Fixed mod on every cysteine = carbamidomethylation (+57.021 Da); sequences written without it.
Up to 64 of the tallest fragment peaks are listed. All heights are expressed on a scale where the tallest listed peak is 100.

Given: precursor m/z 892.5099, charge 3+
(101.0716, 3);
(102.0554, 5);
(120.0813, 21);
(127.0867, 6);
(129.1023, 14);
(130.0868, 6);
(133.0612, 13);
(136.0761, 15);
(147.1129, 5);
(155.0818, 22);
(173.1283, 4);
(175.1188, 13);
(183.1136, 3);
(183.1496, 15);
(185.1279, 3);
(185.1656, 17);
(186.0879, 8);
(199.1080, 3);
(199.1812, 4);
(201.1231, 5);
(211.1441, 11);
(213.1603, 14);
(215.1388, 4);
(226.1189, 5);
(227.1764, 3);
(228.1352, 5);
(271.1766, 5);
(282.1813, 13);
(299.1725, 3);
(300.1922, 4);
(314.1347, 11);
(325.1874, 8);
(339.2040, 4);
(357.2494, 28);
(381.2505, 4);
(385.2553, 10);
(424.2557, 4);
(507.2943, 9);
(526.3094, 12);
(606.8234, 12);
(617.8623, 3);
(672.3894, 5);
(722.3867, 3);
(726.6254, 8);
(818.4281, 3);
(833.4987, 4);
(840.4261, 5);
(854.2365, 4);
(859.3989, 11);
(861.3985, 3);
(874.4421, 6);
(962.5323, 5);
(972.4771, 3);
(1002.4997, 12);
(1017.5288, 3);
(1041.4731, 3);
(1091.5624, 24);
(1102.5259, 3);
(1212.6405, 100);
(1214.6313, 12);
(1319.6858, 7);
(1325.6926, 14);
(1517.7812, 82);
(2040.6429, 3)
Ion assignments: 175.1188 = y1 | 385.2553 = y3 | 672.3894 = y5 | 874.4421 = y7 | 1002.4997 = y8 | 1212.6405 = y10 | 606.8234 = y10²⁺ | 213.1603 = b2 | 300.1922 = b3 | 271.1766 = y2-NH3 | 282.1813 = b3-H2O | 381.2505 = b4-H2O | 185.1656 = a2 | 325.1874 = PQV internal | 339.2040 = PLQ internal | 424.2557 = PQVV internal | 101.0716 = Q immonium
Candidate: VLSVLTNPQVVTVLPLQSDWTPLR
Estimated probability: 0.90
Molecular formula: C123H203N31O35
Bonds covered: 8 of 23
Protein match: ubiquitinyl hydrolase 1 (Tb08.6H23.260, Q57U46)
Position in protein: 3966-3989
Taxon: Trypanosoma brucei
Measured neutral mass: 2674.508 Da
Residues the ladder does not order: V1-L2, V4-L14, P15-L16, S18-D19, W20-T21, P22-L23

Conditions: Taxon: Trypanosoma brucei. Sample details: material: cells; time: bloodstream form. The sample was digested using trypsin. The data come from Q Exactive. Peaks come from MaxQuant's processed lists, in which most multiply charged fragments are given as 1+.